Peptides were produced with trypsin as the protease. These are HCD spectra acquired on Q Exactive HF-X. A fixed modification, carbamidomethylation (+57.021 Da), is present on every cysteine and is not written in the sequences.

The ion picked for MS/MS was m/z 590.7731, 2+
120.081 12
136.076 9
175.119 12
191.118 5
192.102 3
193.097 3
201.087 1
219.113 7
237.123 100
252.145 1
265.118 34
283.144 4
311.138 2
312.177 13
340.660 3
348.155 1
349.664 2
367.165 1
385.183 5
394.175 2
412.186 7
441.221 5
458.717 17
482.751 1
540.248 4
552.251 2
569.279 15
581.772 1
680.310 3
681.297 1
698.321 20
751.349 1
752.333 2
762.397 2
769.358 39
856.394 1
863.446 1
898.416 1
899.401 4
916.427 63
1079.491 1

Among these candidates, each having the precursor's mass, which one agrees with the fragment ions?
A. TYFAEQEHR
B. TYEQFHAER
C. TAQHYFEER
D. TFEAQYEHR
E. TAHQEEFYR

Selected: A, TYFAEQEHR.

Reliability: secure, 99%
Ion assignments: 175.119 [y1], 312.177 [y2], 441.221 [y3], 569.279 [y4], 698.321 [y5], 349.664 [y5(2+)], 769.358 [y6], 385.183 [y6(2+)], 916.427 [y7], 458.717 [y7(2+)], 1079.491 [y8], 540.248 [y8(2+)], 265.118 [b2], 412.186 [b3], 552.251 [y4-17], 680.310 [y5-18], 681.297 [y5-17], 340.660 [y5-18(2+)], 751.349 [y6-18], 752.333 [y6-17], 898.416 [y7-18], 899.401 [y7-17], 394.175 [b3-18], 237.123 [a2], 581.772 [prec-18(2+)], 191.118 [int(FA-28)], 201.087 [int(AE)], 219.113 [int(FA)], 283.144 [int(YF-28)], 311.138 [int(YF)], 348.155 [int(FAE)], 120.081 [F immonium], 136.076 [Y immonium]